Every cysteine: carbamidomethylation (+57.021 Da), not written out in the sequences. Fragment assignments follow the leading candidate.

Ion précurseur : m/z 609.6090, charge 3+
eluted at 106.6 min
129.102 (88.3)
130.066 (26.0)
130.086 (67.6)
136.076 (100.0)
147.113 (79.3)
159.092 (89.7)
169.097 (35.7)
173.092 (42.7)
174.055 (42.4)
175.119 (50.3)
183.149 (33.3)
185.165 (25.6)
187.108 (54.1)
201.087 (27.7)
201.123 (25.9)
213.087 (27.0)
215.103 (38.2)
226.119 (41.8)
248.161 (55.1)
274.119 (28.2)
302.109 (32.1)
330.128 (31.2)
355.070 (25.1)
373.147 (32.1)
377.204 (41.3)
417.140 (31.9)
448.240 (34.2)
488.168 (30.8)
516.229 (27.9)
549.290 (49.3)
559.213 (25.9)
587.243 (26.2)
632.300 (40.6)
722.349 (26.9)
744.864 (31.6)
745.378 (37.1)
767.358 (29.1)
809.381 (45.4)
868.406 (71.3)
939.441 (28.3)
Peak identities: 147.11 (y1 +K), 248.16 (y2 +T), 377.20 (y3 +E), 448.24 (y4 +A), 549.29 (y5 +T), 767.36 (y6 +W[Dioxidation]), 868.41 (y7 +T), 939.44 (y8 +A), 215.10 (b2 +VD), 330.13 (b3 +D), 587.24 (b5 +WA), 129.10 (y1-H2O), 130.09 (y1-NH3), 187.11 (a2), 173.09 (internal TA), 201.09 (internal AE), 417.14 (internal DDW), 159.09 (imm. W)
Suggested sequence: VDDWAAETATW[Dioxidation]TAETK
Match probability: 0.90
Calculated monoisotopic mass: 1825.8006 Da; Matched intensity: 53%; Source protein: Small ribosomal subunit protein uS2 (rps-0, P46769); Position in protein: 247-262; Residues the ladder does not order: V1-D2, W4-A5, A6-T8

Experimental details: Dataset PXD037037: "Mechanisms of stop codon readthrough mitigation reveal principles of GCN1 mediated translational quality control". Organisms in this study: Caenorhabditis elegans and Homo sapiens. Digestion enzyme: trypsin. Mass spectrometer: Q Exactive HF. Fragmentation method: HCD.